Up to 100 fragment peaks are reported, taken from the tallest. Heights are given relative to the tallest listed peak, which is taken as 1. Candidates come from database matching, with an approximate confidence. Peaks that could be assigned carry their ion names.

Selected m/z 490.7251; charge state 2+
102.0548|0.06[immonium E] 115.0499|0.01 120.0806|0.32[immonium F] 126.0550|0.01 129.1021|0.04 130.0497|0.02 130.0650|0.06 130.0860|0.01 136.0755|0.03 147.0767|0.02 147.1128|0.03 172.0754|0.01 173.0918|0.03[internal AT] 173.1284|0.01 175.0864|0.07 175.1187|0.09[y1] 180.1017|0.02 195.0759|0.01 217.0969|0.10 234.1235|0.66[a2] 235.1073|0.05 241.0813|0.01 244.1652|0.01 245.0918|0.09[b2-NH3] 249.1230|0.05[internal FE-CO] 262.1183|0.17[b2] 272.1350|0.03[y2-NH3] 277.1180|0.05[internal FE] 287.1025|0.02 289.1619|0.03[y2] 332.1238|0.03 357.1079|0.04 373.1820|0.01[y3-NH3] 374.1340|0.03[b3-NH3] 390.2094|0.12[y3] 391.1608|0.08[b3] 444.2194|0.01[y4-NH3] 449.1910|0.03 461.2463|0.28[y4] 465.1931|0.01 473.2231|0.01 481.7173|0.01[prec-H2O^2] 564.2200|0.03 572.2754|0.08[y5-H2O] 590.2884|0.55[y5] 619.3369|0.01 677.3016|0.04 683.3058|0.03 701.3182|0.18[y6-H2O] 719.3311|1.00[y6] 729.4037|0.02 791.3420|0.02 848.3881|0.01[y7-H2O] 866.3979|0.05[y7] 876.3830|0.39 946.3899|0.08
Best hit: NFEEATNR
Posterior probability: 0.99
Could also be: -
Elemental formula: C40H61N13O16
Monoisotopic mass: 979.4359 Da
Share of listed intensity explained: 75%
Bond coverage: 7 of 7
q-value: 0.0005
Source protein: Nuclear pore complex protein (NbNup107a, W6JJD8)
Location: 458-465
Stretches of unproven order: none

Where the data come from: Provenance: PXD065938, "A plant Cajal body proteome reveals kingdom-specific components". Taxon: Nicotiana benthamiana. Sample details: material: leaf nuclear fractions and isolated Cajal bodies; extract: fluorescence-activated sorted nuclei and particles, crosslink reversed; method: label-free, Orbitrap Exploris 480, top20 HCD; pooled peak list. The proteins had been digested by trypsin. The peak lists were processed by MaxQuant, which moves fragments of known charge to their 1+ m/z.